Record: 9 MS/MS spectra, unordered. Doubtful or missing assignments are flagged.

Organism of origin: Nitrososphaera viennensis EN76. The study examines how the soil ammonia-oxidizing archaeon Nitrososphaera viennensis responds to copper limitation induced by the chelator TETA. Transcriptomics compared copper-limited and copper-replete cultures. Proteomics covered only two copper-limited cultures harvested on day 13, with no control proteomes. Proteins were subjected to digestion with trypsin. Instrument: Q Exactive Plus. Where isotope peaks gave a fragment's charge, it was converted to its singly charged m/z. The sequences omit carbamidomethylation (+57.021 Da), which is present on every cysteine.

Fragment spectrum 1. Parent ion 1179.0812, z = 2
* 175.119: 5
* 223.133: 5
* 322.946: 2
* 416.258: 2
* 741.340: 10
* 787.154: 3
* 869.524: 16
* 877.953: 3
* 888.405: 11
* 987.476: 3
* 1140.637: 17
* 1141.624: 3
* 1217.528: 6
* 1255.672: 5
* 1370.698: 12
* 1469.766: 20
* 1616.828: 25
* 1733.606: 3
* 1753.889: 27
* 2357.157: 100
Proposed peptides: {"VSGCTVHFVDDGVDSGPVILQR": "90%"}
Modifications: only the fixed ones | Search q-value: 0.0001 | Organism: Nitrososphaera viennensis
Peak labels: 175.119 y1; 416.258 y3; 869.524 y8; 1140.637 y11; 1255.672 y12; 1370.698 y13; 1469.766 y14; 1616.828 y15; 1753.889 y16; 741.340 b7; 888.405 b8; 987.476 b9; 1217.528 b11; 2357.157 precursor

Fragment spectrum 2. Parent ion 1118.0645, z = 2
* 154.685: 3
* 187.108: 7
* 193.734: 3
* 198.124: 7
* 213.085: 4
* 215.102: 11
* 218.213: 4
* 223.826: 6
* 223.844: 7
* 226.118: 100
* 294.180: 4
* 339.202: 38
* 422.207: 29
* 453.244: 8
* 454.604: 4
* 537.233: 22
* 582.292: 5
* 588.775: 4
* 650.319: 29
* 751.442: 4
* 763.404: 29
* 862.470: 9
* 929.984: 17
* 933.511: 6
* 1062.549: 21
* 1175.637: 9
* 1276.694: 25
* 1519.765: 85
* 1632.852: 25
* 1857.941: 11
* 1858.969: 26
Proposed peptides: {"DVYPQINETLEAVILDGSMK": "99%"}
Modifications: none | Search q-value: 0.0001 | Organism: Nitrososphaera viennensis
Peak labels: 422.207 y4; 537.233 y5; 650.319 y6; 763.404 y7; 862.470 y8; 933.511 y9; 1062.549 y10; 1175.637 y11; 1276.694 y12; 1519.765 y14; 1632.852 y15; 1857.941 y17; 215.102 b2; 187.108 a2; 198.124 internal PQ-CO; 226.118 internal PQ; 339.202 internal PQI; 453.244 internal PQIN; 582.292 internal PQINE

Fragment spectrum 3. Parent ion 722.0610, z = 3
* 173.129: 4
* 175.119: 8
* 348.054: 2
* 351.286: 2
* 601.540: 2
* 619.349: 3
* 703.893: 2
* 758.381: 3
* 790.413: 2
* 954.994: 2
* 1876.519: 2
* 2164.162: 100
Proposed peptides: {"VREMIELPLRHPEIFER": "90%"}
Modifications: none | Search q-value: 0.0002 | Organism: Nitrososphaera viennensis
Peak labels: 175.119 y1; 790.413 y6; 703.893 y11^2+; 954.994 y15^2+; 758.381 b6; 619.349 b10^2+; 2164.162 precursor

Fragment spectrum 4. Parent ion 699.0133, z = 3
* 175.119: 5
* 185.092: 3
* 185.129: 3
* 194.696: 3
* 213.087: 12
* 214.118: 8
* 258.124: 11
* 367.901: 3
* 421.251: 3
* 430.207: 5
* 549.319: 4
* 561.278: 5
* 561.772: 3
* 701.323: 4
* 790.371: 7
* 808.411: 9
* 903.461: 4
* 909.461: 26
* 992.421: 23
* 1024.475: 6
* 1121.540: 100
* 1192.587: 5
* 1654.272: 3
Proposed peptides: {"GGVESFAAALAPDTCVQFVR": "99%"}
Modifications: only the fixed ones | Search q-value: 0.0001 | Organism: Nitrososphaera viennensis
Peak labels: 175.119 y1; 421.251 y3; 549.319 y4; 808.411 y6; 909.461 y7; 1024.475 y8; 1121.540 y9; 561.278 y9^2+; 1192.587 y10; 214.118 b3; 790.371 b9; 903.461 b10; 701.323 b8-H2O; 185.092 internal PD-CO; 185.129 internal AL; 213.087 internal PD

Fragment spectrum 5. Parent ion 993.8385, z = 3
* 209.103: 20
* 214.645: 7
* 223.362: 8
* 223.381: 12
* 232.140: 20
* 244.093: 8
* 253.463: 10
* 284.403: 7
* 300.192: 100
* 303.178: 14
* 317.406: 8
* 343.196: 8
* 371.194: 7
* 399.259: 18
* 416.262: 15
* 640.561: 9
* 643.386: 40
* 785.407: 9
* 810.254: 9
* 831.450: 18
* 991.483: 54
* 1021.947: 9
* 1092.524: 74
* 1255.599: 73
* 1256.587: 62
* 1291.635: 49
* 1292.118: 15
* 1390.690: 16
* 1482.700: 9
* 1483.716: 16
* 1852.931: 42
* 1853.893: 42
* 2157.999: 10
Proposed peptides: {"TVVVGDAAGQTKPTTAGGIYTCGMGGLLAGR": "90%"}
Modifications: only the fixed ones | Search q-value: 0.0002 | Organism: Nitrososphaera viennensis
Peak labels: 232.140 y2; 303.178 y3; 416.262 y4; 643.386 y7; 831.450 y9; 991.483 y10; 1092.524 y11; 1255.599 y12; 1482.700 y15; 1852.931 y19; 300.192 b3; 399.259 b4; 244.093 internal GDA; 371.194 internal VVGD; 1483.716 y15 isotope

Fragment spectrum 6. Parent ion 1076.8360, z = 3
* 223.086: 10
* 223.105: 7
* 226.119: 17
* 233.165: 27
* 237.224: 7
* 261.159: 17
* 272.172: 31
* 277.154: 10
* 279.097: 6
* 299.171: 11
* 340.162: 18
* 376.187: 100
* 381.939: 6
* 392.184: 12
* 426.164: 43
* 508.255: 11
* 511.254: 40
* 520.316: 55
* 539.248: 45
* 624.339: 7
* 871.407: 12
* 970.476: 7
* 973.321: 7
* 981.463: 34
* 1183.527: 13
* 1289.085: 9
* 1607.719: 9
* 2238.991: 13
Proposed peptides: {"IFDYIPQNPAYAEVFNYAMSSYSATHTK": "90%"}
Modifications: none | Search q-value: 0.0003 | Organism: Nitrososphaera viennensis
Peak labels: 981.463 y9; 1183.527 y11; 1607.719 y14; 1289.085 y23^2+; 261.159 b2; 376.187 b3; 539.248 b4; 233.165 a2; 511.254 a4; 226.119 internal PQ; 277.154 internal YI; 279.097 internal DY; 340.162 internal PQN; 392.184 internal DYI; 426.164 internal FDY

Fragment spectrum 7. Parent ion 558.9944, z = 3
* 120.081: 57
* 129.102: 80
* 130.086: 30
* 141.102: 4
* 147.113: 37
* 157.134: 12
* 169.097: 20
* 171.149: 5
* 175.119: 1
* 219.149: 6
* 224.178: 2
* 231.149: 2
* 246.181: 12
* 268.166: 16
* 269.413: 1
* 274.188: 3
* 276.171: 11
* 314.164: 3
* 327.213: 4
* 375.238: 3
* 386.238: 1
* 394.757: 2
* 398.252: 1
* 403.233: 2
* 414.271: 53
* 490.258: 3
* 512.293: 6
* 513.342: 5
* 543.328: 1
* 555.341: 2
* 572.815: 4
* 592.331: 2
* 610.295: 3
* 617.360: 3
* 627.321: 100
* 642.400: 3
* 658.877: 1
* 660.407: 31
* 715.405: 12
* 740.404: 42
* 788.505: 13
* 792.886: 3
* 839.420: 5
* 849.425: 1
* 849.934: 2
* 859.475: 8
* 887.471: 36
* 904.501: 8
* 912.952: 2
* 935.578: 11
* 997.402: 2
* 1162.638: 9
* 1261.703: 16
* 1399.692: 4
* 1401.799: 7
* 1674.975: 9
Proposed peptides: {"RAVANDIFKFVPAVK": "99%"}
Modifications: none | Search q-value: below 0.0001 | Organism: Nitrososphaera viennensis
Peak labels: 147.113 y1; 246.181 y2; 414.271 y4; 513.342 y5; 660.407 y6; 788.505 y7; 394.757 y7^2+; 935.578 y8; 327.213 b3; 398.252 b4; 512.293 b5; 627.321 b6; 314.164 b6^2+; 740.404 b7; 887.471 b8; 1162.638 b10; 1261.703 b11; 715.405 b13^2+; 129.102 y1-H2O; 130.086 y1-NH3; 386.238 y7-NH3^2+; 610.295 b6-NH3; 572.815 b10-H2O^2+; 859.475 a8; 1674.975 precursor; 141.102 internal PA-CO; 169.097 internal PA; 268.166 internal VPA; 276.171 internal FK; 375.238 internal KFV; 120.081 immonium F

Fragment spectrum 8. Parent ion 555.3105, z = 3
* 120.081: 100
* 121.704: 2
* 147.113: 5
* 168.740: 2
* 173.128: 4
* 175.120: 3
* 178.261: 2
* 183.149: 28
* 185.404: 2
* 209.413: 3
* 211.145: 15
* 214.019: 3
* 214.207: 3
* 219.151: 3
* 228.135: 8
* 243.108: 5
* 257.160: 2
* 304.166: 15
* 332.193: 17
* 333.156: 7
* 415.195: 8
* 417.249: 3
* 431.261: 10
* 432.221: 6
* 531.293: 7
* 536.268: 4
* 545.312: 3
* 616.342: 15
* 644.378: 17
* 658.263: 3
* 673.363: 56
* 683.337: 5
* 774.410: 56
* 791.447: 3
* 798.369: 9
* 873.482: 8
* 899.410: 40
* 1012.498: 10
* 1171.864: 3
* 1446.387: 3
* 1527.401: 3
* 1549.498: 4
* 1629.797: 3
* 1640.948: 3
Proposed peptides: {"VQGFVIFVTGGQVGQK": "99%"}
Modifications: none | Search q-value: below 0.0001 | Organism: Nitrososphaera viennensis
Peak labels: 147.113 y1; 332.193 y3; 431.261 y4; 616.342 y6; 673.363 y7; 774.410 y8; 873.482 y9; 228.135 b2; 432.221 b4; 531.293 b5; 644.378 b6; 791.447 b7; 415.195 b4-NH3; 257.160 a3; 243.108 internal GGQ; 304.166 internal GFV; 333.156 internal QGF; 417.249 internal GFVI; 120.081 immonium F

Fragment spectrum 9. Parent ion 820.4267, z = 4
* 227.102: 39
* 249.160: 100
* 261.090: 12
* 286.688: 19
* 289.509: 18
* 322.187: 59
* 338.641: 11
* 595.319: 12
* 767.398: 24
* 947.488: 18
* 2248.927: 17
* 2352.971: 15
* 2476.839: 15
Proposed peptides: {"YLPEIDLEGDKISPEVLEQMVITTKDFR": "60%", "another sequence or form": "40%"}
Peak labels: 322.187 y2; 767.398 y6; 947.488 b17-H2O^2+; 249.160 a2; 227.102 internal PE